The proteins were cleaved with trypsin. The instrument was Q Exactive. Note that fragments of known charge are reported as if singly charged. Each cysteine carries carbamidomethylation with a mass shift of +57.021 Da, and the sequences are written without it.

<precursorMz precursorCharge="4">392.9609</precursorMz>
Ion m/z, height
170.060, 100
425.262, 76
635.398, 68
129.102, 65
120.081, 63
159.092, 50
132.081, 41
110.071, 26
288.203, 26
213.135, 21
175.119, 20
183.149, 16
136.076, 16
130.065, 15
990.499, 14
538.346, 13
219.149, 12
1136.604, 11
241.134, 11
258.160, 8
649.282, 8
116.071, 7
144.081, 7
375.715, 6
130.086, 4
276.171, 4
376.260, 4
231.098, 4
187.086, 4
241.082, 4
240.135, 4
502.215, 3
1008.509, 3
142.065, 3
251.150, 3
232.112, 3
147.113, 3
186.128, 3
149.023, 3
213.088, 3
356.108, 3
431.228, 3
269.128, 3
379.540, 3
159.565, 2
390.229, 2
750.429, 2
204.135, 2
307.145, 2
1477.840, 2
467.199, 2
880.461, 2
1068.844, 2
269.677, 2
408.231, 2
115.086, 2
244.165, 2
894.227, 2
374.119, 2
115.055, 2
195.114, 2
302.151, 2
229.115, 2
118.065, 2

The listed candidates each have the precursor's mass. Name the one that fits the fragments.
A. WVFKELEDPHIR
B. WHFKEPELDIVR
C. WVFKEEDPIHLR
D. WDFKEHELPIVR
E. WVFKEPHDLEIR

C, peptide WVFKEEDPIHLR.

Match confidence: firm
Interpreted peaks: imm. H 110.071 | imm. F 120.081 | imm. W 159.092 | y1 175.119 | internal DP 213.088 | y3^2 213.135 | internal IH 251.150 | a2 258.160 | y4^2 269.677 | internal FK 276.171 | y2 288.203 | internal EED-H2O 356.108 | internal EED 374.119 | y6^2 375.715 | y9^3 379.540 | y3-NH3 408.231 | y3 425.262 | y7-H2O^2 431.228 | internal KEED 502.215 | y4 538.346 | y5 635.398 | y6 750.429 | y8-H2O 990.499 | y8 1008.509 | y9 1136.604